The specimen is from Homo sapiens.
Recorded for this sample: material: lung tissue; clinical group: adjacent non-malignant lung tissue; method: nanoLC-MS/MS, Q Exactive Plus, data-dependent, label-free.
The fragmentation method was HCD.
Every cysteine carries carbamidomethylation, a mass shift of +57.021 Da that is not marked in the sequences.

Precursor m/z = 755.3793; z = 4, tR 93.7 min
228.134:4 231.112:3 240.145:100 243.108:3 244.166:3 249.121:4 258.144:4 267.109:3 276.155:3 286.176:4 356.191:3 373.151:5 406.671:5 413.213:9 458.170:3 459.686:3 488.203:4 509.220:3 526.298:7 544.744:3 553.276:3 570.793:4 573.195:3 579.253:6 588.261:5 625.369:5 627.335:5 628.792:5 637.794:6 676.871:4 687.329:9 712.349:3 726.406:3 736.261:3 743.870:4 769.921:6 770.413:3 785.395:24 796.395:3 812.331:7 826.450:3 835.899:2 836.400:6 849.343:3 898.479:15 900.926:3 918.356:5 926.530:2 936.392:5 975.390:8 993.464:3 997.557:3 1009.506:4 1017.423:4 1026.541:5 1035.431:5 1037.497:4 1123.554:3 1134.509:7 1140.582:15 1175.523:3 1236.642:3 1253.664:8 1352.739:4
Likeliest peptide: EAKRM[Oxidation]PCAEDYLSVVLNQLCVLHEK
Estimated confidence: probable
Modified residues: oxidation on M5; Formula: C129H212N36O41S3; Matched intensity: 37%; Bonds covered: 13 of 24; Taxon: Homo sapiens; Neutral mass: 3017.488 Da; Order not shown by the fragments: E1-M5, P6-L12, E24-K25
Peak labels: 785.395: y6 | 898.479: y7 | 1140.582: y9 | 413.213: y3 | 1253.664: y10 | 526.298: y4 | 769.921: y13(2+) | 1026.541: y8 | 625.369: y5 | 627.335: y10(2+) | 570.793: y9(2+) | 1009.506: y8-NH3 | 676.871: y11(2+) | 258.144: y2-H2O | 1352.739: y11 | 286.176: int. SVV | 573.195: int. PCAED | 276.155: y2 | 1123.554: y9-NH3 | 1236.642: y10-NH3 | 356.191: int. LNQ | 726.406: y12(2+) | 736.261: int. PCAEDY | 796.395: y20(3+) | 458.170: int. PCAE | 712.349: b6-NH3